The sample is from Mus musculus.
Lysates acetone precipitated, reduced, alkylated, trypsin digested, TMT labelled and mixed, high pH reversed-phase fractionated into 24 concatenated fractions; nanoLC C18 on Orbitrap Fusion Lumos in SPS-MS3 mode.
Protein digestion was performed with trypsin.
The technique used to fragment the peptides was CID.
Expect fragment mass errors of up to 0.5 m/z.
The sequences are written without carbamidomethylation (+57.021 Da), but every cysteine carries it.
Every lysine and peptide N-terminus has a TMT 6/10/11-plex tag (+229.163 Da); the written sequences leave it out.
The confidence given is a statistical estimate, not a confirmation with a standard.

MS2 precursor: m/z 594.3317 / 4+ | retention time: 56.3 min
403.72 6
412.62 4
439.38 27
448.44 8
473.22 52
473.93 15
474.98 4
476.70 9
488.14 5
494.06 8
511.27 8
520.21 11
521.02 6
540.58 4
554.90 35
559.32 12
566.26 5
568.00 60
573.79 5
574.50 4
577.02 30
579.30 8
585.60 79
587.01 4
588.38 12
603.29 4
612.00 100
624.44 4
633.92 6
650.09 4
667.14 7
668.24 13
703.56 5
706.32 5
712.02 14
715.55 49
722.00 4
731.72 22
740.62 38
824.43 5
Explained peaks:
473.22  y(4)++
554.90  y(5)++
612.00  y(6)++
712.02  y(8)++
740.62  y(9)++
824.43  b(6)+
448.44  b(7)++
476.70  b(8)++
520.21  b(9)++
577.02  b(10)++
633.92  b(11)++
511.27  b(9)-H2O++
568.00  b(10)-H2O++
715.55  b(12)++ or y(2)-H2O+
Peptide: MATFGSAGSINYPDKK
Reliability: 0.90
Modified residues: only the fixed ones | Theoretical neutral mass: 2373.2971 Da | Precursor mass error: +0.2 ppm | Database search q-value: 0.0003 | Source protein: SLIT-ROBO Rho GTPase-activating protein 3 (Srgap3, Q812A2) | Protein positions: 914-929 | Organism: Mus musculus